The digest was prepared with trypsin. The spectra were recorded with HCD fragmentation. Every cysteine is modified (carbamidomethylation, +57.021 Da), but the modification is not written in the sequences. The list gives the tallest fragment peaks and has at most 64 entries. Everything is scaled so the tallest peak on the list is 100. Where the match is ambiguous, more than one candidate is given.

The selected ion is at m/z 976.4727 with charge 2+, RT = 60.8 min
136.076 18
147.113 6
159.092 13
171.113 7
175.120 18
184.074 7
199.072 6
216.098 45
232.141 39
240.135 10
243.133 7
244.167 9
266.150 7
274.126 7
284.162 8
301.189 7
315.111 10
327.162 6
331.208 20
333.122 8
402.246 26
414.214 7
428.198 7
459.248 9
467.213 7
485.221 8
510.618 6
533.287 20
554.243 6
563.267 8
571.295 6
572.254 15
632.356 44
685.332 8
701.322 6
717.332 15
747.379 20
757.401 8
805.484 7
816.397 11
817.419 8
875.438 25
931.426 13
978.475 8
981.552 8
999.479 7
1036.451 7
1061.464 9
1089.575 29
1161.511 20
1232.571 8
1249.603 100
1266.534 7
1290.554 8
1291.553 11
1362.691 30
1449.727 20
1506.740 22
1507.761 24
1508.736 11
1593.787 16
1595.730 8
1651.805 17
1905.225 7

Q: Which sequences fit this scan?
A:
- IGMGSGSICITQDVMAVGR [0.99]

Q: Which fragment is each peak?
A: 175.120 y1, 232.141 y2, 331.208 y3, 402.246 y4, 533.287 y5, 632.356 y6, 747.379 y7, 875.438 y8, 1089.575 y10, 1249.603 y11, 1362.691 y12, 1449.727 y13, 1506.740 y14, 1593.787 y15, 171.113 b2, 1232.571 y11-NH3, 428.198 b5-H2O, 485.221 b6-H2O, 572.254 b7-H2O, 685.332 b8-H2O, 333.122 internal-GMGS

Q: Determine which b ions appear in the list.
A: b2.

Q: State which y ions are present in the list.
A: y1, y2, y3, y4, y5, y6, y7, y8, y10, y11, y12, y13, y14 and y15.

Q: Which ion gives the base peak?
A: The identity of the m/z 1249.603 peak is y11: the last 11 residues (CITQDVMAVGR), charge 1+.

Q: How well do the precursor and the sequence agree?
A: m/z (calc) = 976.4735; error = -0.9 ppm.